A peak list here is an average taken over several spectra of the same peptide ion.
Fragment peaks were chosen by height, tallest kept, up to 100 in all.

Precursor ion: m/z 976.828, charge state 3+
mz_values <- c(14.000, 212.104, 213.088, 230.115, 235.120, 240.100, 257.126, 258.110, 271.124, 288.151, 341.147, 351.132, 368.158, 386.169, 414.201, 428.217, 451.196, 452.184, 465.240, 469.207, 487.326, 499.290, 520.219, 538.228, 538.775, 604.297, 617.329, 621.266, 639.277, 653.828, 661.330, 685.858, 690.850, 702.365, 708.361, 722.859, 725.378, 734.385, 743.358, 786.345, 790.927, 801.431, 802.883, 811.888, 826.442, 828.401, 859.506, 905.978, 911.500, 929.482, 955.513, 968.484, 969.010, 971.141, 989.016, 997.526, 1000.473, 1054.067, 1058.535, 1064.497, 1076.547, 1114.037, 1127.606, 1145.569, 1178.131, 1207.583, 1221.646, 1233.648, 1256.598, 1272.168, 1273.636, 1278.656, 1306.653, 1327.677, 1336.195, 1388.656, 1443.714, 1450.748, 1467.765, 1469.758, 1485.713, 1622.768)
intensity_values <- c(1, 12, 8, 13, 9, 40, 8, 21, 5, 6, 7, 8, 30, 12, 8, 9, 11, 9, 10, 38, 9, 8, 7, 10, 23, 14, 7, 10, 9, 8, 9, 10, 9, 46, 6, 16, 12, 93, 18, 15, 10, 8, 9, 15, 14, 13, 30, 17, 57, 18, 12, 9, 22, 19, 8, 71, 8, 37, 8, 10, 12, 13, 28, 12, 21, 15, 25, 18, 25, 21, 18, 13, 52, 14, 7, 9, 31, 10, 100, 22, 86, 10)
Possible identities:
1) EQQTSTFLGN[+0.9840]GIAIPHGTTDTRDQVLK (firm, 99%)
PTMs: deamidation on N10; Molecular formula: C125H202N36O45; Monoisotopic mass: 2927.4625 Da; Explained intensity: 53%; Source protein: Multiphosphoryl transfer protein (fruB, P69811); Location: 47-73; Taxon: Escherichia coli; Stretches of unproven order: E1-Q2, G11-I12, G17-D20, T21-D23, Q24-K27
Fragment assignments: 230.115: a2, 235.120: internal PH, 240.100: b2-H2O, 257.126: internal QQ, 258.110: b2, 368.158: b3-H2O, 386.169: b3, 469.207: b4-H2O, 487.326: y4, 617.329: y11²⁺, 685.858: y12²⁺, 725.378: y13-H2O²⁺, 734.385: y13²⁺, 790.927: y14²⁺, 826.442: y15²⁺, 859.506: y7, 911.500: y17²⁺, 969.010: y18²⁺, 989.016: y19-NH3²⁺, 997.526: y19²⁺, 1054.067: y20²⁺, 1127.606: y21²⁺, 1178.131: y22²⁺, 1221.646: y23²⁺, 1233.648: y11, 1272.168: y24²⁺, 1327.677: y25-NH3²⁺, 1336.195: y25²⁺, 1443.714: b14-H2O, 1450.748: y13-NH3, 1467.765: y13

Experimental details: Source species: Escherichia coli. Method used for fragmentation: HCD.